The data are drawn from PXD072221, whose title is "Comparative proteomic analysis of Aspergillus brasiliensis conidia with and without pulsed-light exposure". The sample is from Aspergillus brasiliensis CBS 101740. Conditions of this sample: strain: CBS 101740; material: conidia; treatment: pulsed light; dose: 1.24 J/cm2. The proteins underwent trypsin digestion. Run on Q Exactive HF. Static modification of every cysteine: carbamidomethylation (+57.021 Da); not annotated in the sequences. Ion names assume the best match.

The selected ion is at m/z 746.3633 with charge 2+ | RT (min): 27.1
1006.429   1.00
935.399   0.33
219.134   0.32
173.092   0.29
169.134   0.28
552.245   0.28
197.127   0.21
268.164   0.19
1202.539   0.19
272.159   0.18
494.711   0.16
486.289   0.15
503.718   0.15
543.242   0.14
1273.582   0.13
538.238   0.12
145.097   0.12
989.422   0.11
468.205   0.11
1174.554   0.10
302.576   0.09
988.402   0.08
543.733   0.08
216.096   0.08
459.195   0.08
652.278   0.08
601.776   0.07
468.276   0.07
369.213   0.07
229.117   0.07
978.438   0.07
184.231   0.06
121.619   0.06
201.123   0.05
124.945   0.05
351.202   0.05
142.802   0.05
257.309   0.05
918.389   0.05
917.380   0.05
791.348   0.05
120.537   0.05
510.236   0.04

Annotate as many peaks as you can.
- 219.134: y2
- 486.289: y5
- 216.096: b2
- 538.238: b6
- 652.278: b8
- 935.399: b11
- 468.205: b11^2
- 1006.429: b12
- 503.718: b12^2
- 552.245: b13^2
- 1202.539: b14
- 601.776: b14^2
- 1273.582: b15
- 201.123: y2-H2O
- 272.159: y3-H2O
- 468.276: y5-H2O
- 917.380: b11-H2O
- 459.195: b11-H2O^2
- 989.422: b12-NH3
- 494.711: b12-H2O^2
- 543.242: b13-H2O^2
- 543.733: b13-NH3^2
- 510.236: a6
- 978.438: a12
- 1174.554: a14
- 145.097: int(AT-CO)
- 169.134: int(PV-CO)
- 173.092: int(AT)
- 197.127: int(PV)
- 268.164: int(APV)
- 369.213: int(PVAT)
- 918.389: b11-H2O M+1

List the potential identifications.
NTGGAHGGPADAPVATV - 99%